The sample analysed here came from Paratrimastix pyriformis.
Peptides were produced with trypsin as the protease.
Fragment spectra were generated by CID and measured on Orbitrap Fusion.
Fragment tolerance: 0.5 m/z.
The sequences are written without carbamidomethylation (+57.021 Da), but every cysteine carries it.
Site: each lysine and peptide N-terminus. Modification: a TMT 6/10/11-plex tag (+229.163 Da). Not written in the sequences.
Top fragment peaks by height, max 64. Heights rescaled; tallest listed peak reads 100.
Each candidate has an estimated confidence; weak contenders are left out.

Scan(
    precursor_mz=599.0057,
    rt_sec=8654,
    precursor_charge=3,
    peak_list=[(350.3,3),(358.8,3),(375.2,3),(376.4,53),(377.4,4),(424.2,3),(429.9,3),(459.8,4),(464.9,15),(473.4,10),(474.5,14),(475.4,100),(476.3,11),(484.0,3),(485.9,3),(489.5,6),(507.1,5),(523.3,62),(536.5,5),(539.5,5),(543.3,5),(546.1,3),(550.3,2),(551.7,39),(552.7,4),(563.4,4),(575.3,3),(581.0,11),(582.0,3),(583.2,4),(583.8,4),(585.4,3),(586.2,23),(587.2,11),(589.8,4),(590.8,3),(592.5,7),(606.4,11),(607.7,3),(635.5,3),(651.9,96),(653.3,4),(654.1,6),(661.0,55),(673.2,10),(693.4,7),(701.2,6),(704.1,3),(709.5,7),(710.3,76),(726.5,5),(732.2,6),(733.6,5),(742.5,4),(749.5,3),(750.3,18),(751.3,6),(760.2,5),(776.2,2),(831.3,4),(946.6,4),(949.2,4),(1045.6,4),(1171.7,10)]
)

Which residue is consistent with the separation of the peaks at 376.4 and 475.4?
Difference 99.0, in line with valine (V) (residue mass 99.1).

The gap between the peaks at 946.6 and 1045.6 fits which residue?
The spacing of 99.0 matches valine (V), whose residue mass is 99.1.

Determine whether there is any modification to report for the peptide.
Modifications to report: none.

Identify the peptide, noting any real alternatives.
1. MAGLASWVGSMVK (almost certain)

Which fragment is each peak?
  376.4 y(1)
  475.4 y(2)
  606.4 y(3)
  693.4 y(4)
  750.3 y(5)
  654.1 y(10)++
  673.2 b(5)
  946.6 b(7)
  1045.6 b(8)
  523.3 b(8)++
  551.7 b(9)++
  661.0 b(11)++
  710.3 b(12)++
  464.9 b(7)-H2O++
  1171.7 b(10)-H2O
  586.2 b(10)-H2O++
  651.9 b(11)-H2O++
  377.4 y(1) 13C
  476.3 y(2) 13C
  751.3 y(5) 13C